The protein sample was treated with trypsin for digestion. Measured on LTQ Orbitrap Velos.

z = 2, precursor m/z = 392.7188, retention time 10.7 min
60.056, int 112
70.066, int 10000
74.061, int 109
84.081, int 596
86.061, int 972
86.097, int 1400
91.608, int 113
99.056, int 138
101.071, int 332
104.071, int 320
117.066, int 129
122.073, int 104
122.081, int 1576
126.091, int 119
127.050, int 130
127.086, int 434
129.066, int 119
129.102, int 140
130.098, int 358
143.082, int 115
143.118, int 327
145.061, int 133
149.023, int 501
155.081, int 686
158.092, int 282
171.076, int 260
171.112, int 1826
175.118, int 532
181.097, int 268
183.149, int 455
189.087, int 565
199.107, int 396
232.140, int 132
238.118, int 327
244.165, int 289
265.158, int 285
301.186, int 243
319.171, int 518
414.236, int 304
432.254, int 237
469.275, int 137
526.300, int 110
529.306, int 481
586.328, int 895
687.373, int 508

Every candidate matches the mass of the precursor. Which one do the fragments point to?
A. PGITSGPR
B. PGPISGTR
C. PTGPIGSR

PTGPIGSR, candidate C.

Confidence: almost certain
Fragment matches: immonium P = 70.066; immonium T = 74.061; immonium L/I = 86.097; internal GS-CO = 117.066; internal GS-H2O = 127.050; internal GP-CO = 127.086; internal GS = 145.061; internal GP = 155.081; y1-NH3 = 158.092; a2 = 171.112; y1 = 175.118; b2-H2O = 181.097; b2 = 199.107; b3-H2O = 238.118; y5²⁺ = 265.158; y3 = 319.171; y4 = 432.254; y5 = 529.306; y6 = 586.328; y7 = 687.373